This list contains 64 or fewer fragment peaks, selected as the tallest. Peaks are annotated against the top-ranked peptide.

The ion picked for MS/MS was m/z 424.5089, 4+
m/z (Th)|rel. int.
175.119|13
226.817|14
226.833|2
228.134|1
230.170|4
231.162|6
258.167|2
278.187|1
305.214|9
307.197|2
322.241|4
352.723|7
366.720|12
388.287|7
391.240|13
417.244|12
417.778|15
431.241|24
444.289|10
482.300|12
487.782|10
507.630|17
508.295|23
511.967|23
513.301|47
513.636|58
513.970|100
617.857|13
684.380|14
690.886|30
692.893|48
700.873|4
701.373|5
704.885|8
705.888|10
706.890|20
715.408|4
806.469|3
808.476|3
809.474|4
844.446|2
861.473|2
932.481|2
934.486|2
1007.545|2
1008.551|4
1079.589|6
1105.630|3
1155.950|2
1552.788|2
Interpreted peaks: y1 at 175.119; b1(2+) at 231.162; b2-NH3(2+) at 258.167; whole tag at 305.214; y3-NH3(2+) at 352.723; b4(2+) at 366.720; y4(2+) at 417.778; b5(2+) at 431.241; y5(2+) at 482.300; b6(2+) at 487.782; y8(2+) at 617.857; b4-NH3 at 715.408; b5-NH3 at 844.446; b5 at 861.473
Shortlist: {"(+304.21)-RAAEELNK(+304.21)R": 0.99}
Chemical formula: C60[13C]14H129N19[15N]4O21; Monoisotopic mass: 1694.0084 Da; Intensity explained: 21%; Precursor neutral mass: 1694.006 Da

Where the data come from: Peptides were generated by digestion with trypsin. The mass spectrometer used for acquisition was Orbitrap Fusion Lumos.